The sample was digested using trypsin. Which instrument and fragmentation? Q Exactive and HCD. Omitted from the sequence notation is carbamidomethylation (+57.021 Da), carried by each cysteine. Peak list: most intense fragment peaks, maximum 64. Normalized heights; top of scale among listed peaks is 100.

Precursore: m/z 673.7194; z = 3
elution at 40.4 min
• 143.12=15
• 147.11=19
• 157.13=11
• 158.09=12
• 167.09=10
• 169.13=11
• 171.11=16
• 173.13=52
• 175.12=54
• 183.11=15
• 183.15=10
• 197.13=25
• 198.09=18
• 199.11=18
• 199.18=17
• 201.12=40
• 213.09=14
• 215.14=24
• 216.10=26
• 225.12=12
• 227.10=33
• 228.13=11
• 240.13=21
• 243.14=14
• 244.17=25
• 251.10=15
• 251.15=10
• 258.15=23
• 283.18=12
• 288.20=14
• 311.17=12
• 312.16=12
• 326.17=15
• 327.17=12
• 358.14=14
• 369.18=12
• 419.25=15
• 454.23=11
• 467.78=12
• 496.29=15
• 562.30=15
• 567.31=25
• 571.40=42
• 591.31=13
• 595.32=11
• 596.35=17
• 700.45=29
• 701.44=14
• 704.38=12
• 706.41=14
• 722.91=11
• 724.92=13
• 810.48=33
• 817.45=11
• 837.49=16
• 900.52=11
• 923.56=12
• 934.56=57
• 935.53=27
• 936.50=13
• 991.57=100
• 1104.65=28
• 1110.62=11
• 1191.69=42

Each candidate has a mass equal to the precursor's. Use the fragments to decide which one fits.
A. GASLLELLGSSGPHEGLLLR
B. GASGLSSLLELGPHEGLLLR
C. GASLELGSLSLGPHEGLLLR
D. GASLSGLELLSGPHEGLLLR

Choose C, GASLELGSLSLGPHEGLLLR. b and y ions matched: 12 for A, 12 for B, 15 for C and 13 for D.

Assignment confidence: almost certain
Identified fragments: 991.57 is y9; 934.56 is y8; 175.12 is y1; 571.40 is y5; 1191.69 is y11; 700.45 is y6; 1104.65 is y10; 216.10 is b3; 258.15 is int. LGS; 240.13 is int. LGS-H2O; 198.09 is b3-H2O; 596.35 is y11^2+; 837.49 is y7; 496.29 is y9^2+; 419.25 is y7^2+; 288.20 is y2; 724.92 is y14^2+; 311.17 is b4-H2O; 158.09 is y1-NH3; 467.78 is y8^2+